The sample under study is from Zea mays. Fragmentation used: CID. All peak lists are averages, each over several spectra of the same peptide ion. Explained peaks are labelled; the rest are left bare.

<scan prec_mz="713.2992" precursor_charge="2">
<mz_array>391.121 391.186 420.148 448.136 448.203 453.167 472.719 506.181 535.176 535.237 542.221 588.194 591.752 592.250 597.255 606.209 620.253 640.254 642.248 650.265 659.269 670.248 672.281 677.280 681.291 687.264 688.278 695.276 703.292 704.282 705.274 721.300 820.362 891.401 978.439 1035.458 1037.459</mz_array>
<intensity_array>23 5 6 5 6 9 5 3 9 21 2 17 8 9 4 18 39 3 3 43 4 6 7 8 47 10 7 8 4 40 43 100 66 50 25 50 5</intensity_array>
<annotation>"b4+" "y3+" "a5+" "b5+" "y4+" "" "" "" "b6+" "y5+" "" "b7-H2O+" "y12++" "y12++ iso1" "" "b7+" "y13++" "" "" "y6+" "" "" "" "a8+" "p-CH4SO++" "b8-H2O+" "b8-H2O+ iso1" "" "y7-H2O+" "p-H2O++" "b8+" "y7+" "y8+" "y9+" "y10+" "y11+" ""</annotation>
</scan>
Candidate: GEGM[Oxidation]GSAVADSGESR (99%)
Elemental formula: C53H88N18O26S; Calculated monoisotopic mass: 1424.5838 Da; Bonds covered: 11 of 14